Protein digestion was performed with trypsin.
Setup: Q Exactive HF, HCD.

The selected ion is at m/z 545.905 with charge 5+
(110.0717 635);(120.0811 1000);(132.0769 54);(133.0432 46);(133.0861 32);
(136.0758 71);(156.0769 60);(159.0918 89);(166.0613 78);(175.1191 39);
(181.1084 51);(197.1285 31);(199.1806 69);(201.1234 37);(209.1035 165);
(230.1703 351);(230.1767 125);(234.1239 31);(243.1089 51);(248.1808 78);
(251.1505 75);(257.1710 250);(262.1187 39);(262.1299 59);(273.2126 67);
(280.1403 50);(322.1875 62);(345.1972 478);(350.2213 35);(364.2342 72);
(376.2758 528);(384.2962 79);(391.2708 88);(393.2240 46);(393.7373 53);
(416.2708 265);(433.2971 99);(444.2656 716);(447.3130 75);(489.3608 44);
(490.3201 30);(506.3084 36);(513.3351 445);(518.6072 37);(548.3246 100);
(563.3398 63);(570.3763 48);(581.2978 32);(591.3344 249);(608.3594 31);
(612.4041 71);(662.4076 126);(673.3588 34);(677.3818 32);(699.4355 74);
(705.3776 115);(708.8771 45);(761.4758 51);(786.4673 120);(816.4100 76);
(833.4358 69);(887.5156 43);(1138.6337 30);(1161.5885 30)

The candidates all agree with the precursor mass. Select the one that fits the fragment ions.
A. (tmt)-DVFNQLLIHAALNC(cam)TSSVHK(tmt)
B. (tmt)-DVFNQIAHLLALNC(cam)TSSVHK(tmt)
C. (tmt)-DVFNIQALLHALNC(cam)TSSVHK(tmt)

A, which is (tmt)-DVFNQLLIHAALNC(cam)TSSVHK(tmt). Tally of matched b and y ions: 19 for A, 17 for B and 16 for C.

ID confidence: 99%
Peaks accounted for: 110.0717 -> immonium H; 120.0811 -> immonium F; 133.0432 -> immonium C(cam); 181.1084 -> int. HA-CO; 209.1035 -> int. HA; 230.1703 -> whole tag; 234.1239 -> int. FN-CO; 243.1089 -> int. NQ; 251.1505 -> int. IH; 257.1710 -> y2++; 262.1187 -> int. FN; 280.1403 -> int. HAA; 322.1875 -> int. IHA; 345.1972 -> b1; 350.2213 -> y4++; 364.2342 -> int. LIH; 376.2758 -> y1; 393.2240 -> int. IHAA; 393.7373 -> y5++; 416.2708 -> a2; 444.2656 -> b2; 513.3351 -> y2; 518.6072 -> y12+++; 563.3398 -> a3; 581.2978 -> y8++; 591.3344 -> b3; 612.4041 -> y3; 673.3588 -> y10++; 677.3818 -> a4; 699.4355 -> y4; 705.3776 -> b4; 708.8771 -> y11++; 786.4673 -> y5; 816.4100 -> b5-NH3; 833.4358 -> b5; 887.5156 -> y6; 1161.5885 -> y8